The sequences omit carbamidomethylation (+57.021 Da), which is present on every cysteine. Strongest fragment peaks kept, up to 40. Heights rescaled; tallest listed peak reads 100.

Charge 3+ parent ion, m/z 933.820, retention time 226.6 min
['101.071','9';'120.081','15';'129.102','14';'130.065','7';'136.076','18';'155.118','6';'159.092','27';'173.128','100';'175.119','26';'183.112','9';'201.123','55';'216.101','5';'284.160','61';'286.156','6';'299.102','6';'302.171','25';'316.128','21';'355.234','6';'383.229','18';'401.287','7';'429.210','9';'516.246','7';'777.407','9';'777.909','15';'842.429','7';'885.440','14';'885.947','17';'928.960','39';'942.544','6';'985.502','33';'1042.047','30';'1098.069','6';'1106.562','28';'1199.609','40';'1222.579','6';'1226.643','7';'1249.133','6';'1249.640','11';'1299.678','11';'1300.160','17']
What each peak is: 175.119 = y1; 401.287 = y3; 777.407 = y12 2+; 885.440 = y14 2+; 928.960 = y15 2+; 985.502 = y16 2+; 1042.047 = y17 2+; 1106.562 = y18 2+; 1199.609 = y19 2+; 1249.133 = y20 2+; 1299.678 = y21 2+; 201.123 = b2; 302.171 = b3; 1226.643 = y10-NH3; 183.112 = b2-H2O; 284.160 = b3-H2O; 383.229 = b4-H2O; 173.128 = a2; 286.156 = int. VW; 316.128 = int. WE; 429.210 = int. WEL; 516.246 = int. TVWE; 101.071 = immonium Q; 120.081 = immonium F; 136.076 = immonium Y; 159.092 = immonium W; 777.909 = y12 2+ iso1; 885.947 = y14 2+ iso1; 1249.640 = y20 2+ iso1
Proposed peptide: TVTVWELISSEYFTAEQRQELLR isolated at M+1
Reliability: 90%
Modified residues: none
Matched intensity: 89%
From protein: Plectin (PLEC, Q15149)
Residues: 3387-3409
Species: Homo sapiens
Neutral mass: 2798.438 Da (M+1 peak)

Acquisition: This one is from Homo sapiens. Conditions of this sample: material: peripheral blood mononuclear cells; treatment: inflammatory stimulation plus dexamethasone; extract: nuclear proteins; method: Q Exactive LC-MS/MS. The peptides result from digestion with trypsin. Note that fragmentation was by HCD.